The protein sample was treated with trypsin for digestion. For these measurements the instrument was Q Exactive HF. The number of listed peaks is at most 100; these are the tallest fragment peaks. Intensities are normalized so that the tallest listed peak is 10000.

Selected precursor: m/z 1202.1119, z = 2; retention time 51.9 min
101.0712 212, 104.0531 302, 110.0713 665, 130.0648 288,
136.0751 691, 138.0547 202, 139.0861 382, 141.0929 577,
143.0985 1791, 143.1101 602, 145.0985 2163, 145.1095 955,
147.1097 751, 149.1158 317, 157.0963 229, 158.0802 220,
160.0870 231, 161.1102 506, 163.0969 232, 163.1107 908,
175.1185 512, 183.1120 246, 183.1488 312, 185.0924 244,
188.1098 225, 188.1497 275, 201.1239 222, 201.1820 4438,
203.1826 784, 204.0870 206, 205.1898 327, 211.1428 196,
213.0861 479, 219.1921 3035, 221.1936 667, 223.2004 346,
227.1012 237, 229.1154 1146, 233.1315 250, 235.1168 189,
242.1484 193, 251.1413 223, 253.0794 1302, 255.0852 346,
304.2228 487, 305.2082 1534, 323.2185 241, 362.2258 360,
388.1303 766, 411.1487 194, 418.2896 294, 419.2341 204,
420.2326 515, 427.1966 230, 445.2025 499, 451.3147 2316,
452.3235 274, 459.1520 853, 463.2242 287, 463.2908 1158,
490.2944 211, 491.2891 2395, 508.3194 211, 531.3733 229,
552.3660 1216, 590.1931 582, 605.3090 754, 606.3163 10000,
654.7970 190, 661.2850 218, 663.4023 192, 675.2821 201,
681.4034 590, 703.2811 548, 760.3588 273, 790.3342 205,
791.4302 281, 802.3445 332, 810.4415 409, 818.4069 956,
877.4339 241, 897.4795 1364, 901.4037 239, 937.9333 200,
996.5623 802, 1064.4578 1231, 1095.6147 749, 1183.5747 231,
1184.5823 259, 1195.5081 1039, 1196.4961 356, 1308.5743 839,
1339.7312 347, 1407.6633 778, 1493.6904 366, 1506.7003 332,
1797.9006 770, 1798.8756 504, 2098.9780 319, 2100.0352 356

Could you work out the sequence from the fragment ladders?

The precursor at m/z 1202.1119, charge 2+, has a neutral mass of 2402.209 Da.

Series: y; read from: C-terminus; start: water plus a proton (19.018):
y1 451.3147: +432.2969 = K(+304.21)
y2 552.3660: +101.0513 = T
y3 681.4034: +129.0374 = E
y4 810.4415: +129.0381 = E
y5 897.4795: +87.0380 = S
y6 996.5623: +99.0828 = V
y7 1095.6147: +99.0524 = V
y9 1339.7312: +244.1165 = perhaps F + P, or L/I + M (order unknown)
Final y -> MH+: 1063.49 = a gap, not read here

Take a proton (1.007) as the start and read the b series from the N-terminus:
b1 491.2891: +490.2818 = W with the terminal +304.21
b2 606.3163: +115.0272 = D
b4 818.4069: +212.0906 = perhaps D + P (order unknown)
b6 1064.4578: +246.0509 = perhaps D + M (order unknown)
b7 1195.5081: +131.0503 = M
b8 1308.5743: +113.0662 = L/I
b10 1506.7003: +198.1260 = tentatively V + V

That gives (+304.21)-WD[212.0906 Da][246.0509 Da]MLVVSEETK(+304.21); these steps do not settle the rest. L is written for L/I.

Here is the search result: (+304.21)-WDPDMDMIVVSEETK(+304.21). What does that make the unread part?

Gap 212.0906 -> PD (212.080)
Gap 246.0509 -> MD (246.067)
Its calculated mass is 2402.196 Da, and the precursor gives 2402.209.

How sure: near certain
Identified fragments:
* 104.0531 = M immonium
* 451.3147 = y(1)+
* 459.1520 = internal DPDM
* 463.2908 = a(1)+
* 491.2891 = b(1)+
* 552.3660 = y(2)+
* 590.1931 = internal PDMDM
* 606.3163 = b(2)+
* 663.4023 = y(3)-H2O+
* 681.4034 = y(3)+
* 810.4415 = y(4)+
* 818.4069 = b(4)+
* 897.4795 = y(5)+
* 996.5623 = y(6)+
* 1064.4578 = b(6)+
* 1095.6147 = y(7)+
* 1195.5081 = b(7)+
* 1308.5743 = b(8)+
* 1339.7312 = y(9)+
* 1407.6633 = b(9)+
* 1506.7003 = b(10)+
* 1797.9006 = y(13)+